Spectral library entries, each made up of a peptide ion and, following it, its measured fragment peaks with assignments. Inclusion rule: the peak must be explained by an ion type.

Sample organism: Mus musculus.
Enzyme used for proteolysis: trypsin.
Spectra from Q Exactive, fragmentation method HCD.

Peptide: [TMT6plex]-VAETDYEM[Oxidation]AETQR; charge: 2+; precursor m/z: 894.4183
```
112.087 0.07 immonium R-NH3,
136.076 0.07 immonium Y,
175.119 0.25 y1,
230.170 1.00 cleaved tag,
286.150 0.03 y2-NH3,
301.244 0.24 a1,
303.177 0.08 y2,
329.238 0.34 b1,
400.276 0.16 b2,
404.226 0.16 y3,
529.319 0.21 b3,
630.368 0.03 b4,
687.342 0.11 y6-CH4SO,
745.392 0.29 b5,
862.419 0.40 p-CH4SO^2+,
908.454 0.09 b6,
979.447 0.17 y8-CH4SO,
1037.497 0.10 b7,
1195.522 0.07 y10-CH4SO,
1395.596 0.09 y12-CH4SO
```
Estimated confidence: almost certain

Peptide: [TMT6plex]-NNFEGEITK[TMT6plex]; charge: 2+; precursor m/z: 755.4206
```
230.170 1.00 cleaved tag,
316.218 0.08 a1,
344.213 0.29 b1,
376.276 0.35 y1,
430.261 0.10 a2,
458.257 0.24 b2,
477.324 0.27 y2,
577.329 0.18 a3,
590.407 0.14 y3,
605.324 0.12 b3,
706.373 0.10 a4,
734.367 0.14 b4,
746.908 0.08 p-NH3^2+,
747.407 0.14 p-NH3^2+ isotope,
776.471 0.17 y5,
791.386 0.08 b5,
892.438 0.12 a6,
903.407 0.06 b6-NH3,
905.510 0.07 y6,
920.432 0.26 b6,
1033.517 0.09 b7,
1052.579 0.03 y7
```
Estimated confidence: almost certain

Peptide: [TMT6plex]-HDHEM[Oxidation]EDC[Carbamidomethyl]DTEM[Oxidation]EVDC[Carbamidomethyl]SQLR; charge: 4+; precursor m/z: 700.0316
```
102.055 0.67 immonium E,
175.119 0.54 y1,
230.170 0.43 cleaved tag,
288.202 0.34 y2,
310.161 0.29 b3^2+,
367.229 0.26 b1,
374.682 0.43 b4^2+,
482.256 0.85 b2,
503.294 0.57 y4,
570.235 0.53 b7^2+,
619.317 0.50 b3,
663.323 0.93 y5,
707.764 0.40 b9^2+,
708.265 0.41 b9^2+ isotope,
778.352 1.00 y6,
877.420 0.34 y7
```
Estimated confidence: almost certain